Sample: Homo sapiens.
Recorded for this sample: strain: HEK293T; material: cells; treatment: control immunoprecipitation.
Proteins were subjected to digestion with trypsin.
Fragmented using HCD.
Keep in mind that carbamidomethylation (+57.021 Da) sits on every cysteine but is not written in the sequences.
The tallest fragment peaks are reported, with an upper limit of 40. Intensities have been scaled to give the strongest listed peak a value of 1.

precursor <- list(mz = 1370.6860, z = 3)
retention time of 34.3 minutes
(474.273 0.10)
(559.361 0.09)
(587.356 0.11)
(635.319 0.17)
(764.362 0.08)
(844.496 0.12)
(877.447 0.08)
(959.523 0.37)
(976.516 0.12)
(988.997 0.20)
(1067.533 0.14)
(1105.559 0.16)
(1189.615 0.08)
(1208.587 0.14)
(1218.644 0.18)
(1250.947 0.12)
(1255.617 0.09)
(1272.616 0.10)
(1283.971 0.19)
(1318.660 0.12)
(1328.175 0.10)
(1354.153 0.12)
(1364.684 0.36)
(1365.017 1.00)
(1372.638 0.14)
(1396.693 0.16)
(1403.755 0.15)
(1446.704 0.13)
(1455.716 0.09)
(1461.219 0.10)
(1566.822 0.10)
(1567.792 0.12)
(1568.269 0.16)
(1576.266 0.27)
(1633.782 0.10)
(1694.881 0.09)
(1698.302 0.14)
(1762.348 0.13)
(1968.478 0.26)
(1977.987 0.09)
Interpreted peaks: 1365.017 precursor-17^3+ | 959.523 b(9) | 1364.684 precursor-18^3+ | 1576.266 y(25)^2+ | 1968.478 b(33)^2+ | 988.997 b(17)^2+ | 1283.971 y(32)^3+ | 1218.644 y(10) | 635.319 y(5) | 1105.559 y(9) | 1396.693 y(22)^2+ | 1403.755 y(12) | 1067.533 y(17)^2+ | 1208.587 b(20)^2+ | 1698.302 y(27)^2+ | 1446.704 b(24)^2+ | 1762.348 y(28)^2+ | 976.516 y(8) | 1250.947 y(31)^3+ | 844.496 b(8) | 1318.660 b(12) | 1354.153 b(22)^2+ | 587.356 b(6) | 1633.782 y(26)^2+ | 1328.175 y(21)^2+ | 1461.219 y(23)^2+ | 1272.616 b(21)^2+ | 1566.822 y(13) | 474.273 b(5) | 1455.716 b(13) | 1694.881 y(14) | 559.361 a(6) | 764.362 y(6) | 877.447 y(7) | 1189.615 b(11)
Proposed sequence: IFVGGIKEDTEEHHLRDYFEQYGKIEVIEIMTDR
Certainty: very strong, 99%
Next best: none
PTMs: none | Monoisotopic mass: 4109.0204 Da | Bonds covered: 21 of 33 | Residues the ladder does not order: I1-F2, T10-E11, H14-D17, Y18-E20, G23-K24, I30-D33